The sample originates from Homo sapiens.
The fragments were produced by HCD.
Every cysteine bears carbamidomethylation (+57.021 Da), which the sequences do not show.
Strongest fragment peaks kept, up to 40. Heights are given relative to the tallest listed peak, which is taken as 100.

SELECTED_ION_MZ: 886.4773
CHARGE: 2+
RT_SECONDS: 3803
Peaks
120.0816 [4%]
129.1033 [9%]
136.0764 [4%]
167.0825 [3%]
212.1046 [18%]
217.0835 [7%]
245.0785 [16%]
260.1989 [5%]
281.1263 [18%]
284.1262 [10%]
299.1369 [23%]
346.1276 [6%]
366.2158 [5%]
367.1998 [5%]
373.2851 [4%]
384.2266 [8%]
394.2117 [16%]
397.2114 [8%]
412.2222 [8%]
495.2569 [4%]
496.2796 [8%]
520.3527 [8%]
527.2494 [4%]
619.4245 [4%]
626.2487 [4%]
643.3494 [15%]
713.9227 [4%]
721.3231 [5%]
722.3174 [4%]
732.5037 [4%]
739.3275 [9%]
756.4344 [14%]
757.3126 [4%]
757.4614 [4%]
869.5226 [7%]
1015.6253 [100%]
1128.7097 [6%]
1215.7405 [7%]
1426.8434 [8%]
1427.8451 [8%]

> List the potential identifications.
DETPNSIPADIVFIIK
Reliability: near certain, 99%

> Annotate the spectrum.
260.1989: y2, 373.2851: y3, 520.3527: y4, 619.4245: y5, 732.5037: y6, 1015.6253: y9, 1128.7097: y10, 1215.7405: y11, 1426.8434: y13, 713.9227: y13^2, 245.0785: b2, 346.1276: b3, 129.1033: y1-H2O, 626.2487: b6-H2O, 739.3275: b7-H2O, 217.0835: a2, 212.1046: PN internal, 281.1263: PNS-H2O internal, 284.1262: PAD internal, 299.1369: PNS internal, 397.2114: IPAD internal, 412.2222: PNSI internal, 496.2796: PADIV internal, 643.3494: PADIVF internal, 120.0816: imm F, 1427.8451: y13 13C

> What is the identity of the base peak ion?
The ion observed at m/z 1015.6253 is y9. It represents the last 9 residues (PADIVFIIK), charge 1+.

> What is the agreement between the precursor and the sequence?
By calculation the m/z is 886.4775, which means an error of -0.2 ppm.

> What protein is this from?
DnaJ homolog subfamily B member 4 (DNAJB4, Q9UDY4), residues 221 to 236.